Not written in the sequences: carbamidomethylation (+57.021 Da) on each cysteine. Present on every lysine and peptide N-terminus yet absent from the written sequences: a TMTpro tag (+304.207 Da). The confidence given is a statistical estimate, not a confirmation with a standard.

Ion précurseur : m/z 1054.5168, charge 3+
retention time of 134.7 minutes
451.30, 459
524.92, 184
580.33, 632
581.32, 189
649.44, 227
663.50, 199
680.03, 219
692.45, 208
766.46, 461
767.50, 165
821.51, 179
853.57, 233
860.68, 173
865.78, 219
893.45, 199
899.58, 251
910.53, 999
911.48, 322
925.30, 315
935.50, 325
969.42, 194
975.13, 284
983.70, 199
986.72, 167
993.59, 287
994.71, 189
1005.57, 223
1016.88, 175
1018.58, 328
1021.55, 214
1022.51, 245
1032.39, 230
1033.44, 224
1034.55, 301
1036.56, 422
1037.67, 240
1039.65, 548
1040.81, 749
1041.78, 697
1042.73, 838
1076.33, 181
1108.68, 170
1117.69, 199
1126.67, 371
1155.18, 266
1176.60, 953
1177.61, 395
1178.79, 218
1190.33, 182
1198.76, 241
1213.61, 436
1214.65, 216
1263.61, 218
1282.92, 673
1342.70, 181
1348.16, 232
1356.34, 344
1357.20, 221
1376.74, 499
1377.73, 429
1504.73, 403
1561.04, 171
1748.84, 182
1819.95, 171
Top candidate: CQVENLQSLQDEAESSEGSWEK (secure)
Molecular formula: C120[13C]14H211N31[15N]4O50S | Theoretical neutral mass: 3160.5116 Da | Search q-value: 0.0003 | Precursor neutral mass: 3160.529 Da | Order not fixed by the main ion series: C1-V3, D11-E12
Fragment matches: 910.53 (y5+); 1176.60 (b7+); 580.33 (y2+); 1039.65 (y6+); 1376.74 (b9+); 766.46 (y3+); 451.30 (y1+); 1213.61 (y8+); 1377.73 (b9+ iso1); 1504.73 (b10+); 1177.61 (b7+ iso1); 1126.67 (y7+ or b17++); 1356.34 (b21++); 1018.58 (b15++); 935.50 (b5+); 911.48 (y5+ iso1); 993.59 (y15++); 975.13 (b14++); 1155.18 (b18++); 1022.51 (y6-NH3+); 1198.76 (b19++); 853.57 (y4+); 1263.61 (b8+); 1214.65 (y8+ iso1); 1021.55 (y6-H2O+); 692.45 (b3+); 1117.69 (b17-H2O++); 893.45 (y13++ or y5-NH3+); 581.32 (y2+ iso1); 524.92 (b6++); 1748.84 (b12+); 1342.70 (y9+); 821.51 (b4+); 1819.95 (b13+); 767.50 (y3+ iso1)

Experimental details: The sample originates from Homo sapiens. Conditions of this sample: strain: HEK293A; material: cells; extract: streptavidin pulldown of biotinylated proteins; multiplexed conditions: Galphaq(Q209L)-TurboID, Galphaq(wild type)-TurboID, TurboID-CaaX control. The digest was prepared with trypsin. The mass spectrometer used was Orbitrap Fusion, with CID as the fragmentation method. Fragments were measured at unit resolution, so match them within 0.5 m/z.